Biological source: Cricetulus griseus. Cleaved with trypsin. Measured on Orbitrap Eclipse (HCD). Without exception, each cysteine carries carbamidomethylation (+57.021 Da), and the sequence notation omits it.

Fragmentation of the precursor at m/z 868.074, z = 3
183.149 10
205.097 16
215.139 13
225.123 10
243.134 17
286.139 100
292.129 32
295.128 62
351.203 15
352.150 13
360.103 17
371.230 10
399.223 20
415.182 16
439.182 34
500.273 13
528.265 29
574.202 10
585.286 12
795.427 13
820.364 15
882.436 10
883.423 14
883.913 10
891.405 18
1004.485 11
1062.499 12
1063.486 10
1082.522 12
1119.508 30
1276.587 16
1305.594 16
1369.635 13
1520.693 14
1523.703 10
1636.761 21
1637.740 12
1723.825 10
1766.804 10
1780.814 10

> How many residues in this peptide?
It contains 24 residues.

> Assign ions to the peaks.
205.097 internal-GF; 215.139 internal-EI-28; 225.123 internal-EI-18; 243.134 internal-EI; 286.139 b3; 292.129 internal-SGF; 295.128 y2; 352.150 y3; 371.230 a4; 399.223 b4; 439.182 y4; 500.273 a5; 528.265 b5; 585.286 b6; 795.427 b8; 820.364 y7; 891.405 y8; 1004.485 y9; 1119.508 y10; 1305.594 y11; 1520.693 y13

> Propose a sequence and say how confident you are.
GVEIEGPLSAETNWDIAHMISGFE
How sure: very high